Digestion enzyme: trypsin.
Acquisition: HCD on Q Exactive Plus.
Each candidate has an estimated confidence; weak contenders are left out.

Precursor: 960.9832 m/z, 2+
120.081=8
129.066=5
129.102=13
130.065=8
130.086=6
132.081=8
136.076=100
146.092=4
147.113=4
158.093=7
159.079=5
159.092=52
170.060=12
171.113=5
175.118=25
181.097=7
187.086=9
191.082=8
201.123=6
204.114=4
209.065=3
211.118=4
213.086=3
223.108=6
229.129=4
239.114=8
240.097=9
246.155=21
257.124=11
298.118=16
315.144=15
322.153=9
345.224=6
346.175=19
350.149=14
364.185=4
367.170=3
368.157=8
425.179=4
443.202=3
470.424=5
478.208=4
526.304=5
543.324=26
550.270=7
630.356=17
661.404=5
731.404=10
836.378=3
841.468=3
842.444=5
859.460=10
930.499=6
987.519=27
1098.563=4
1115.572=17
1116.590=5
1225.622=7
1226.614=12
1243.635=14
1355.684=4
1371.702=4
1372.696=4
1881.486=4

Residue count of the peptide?
17 residues.

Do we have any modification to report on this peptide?
No modifications to list.

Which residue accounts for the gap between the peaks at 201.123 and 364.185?
For a gap of 163.062, the match is tyrosine (Y), with residue mass 163.063.

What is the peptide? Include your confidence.
LSYWQQQGAQTSPTVAR - 0.99

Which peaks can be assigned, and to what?
129.066 (int. GA); 136.076 (immonium Y); 158.093 (y1-NH3); 159.092 (immonium W); 171.113 (int. VA); 175.118 (y1); 201.123 (b2); 229.129 (y2-NH3); 246.155 (y2); 257.124 (int. QQ); 315.144 (int. WQ); 322.153 (int. YW-CO); 345.224 (y3); 346.175 (b3-H2O); 350.149 (int. YW); 364.185 (b3); 443.202 (int. WQQ); 478.208 (int. YWQ); 543.324 (y5); 550.270 (b4); 630.356 (y6); 731.404 (y7); 859.460 (y8); 930.499 (y9); 987.519 (y10); 1115.572 (y11); 1225.622 (y12-H2O); 1226.614 (y12-NH3); 1243.635 (y12); 1371.702 (y13); 1372.696 (y13 iso1)

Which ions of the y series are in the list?
y1, y2, y3, y5, y6, y7, y8, y9, y10, y11, y12 and y13.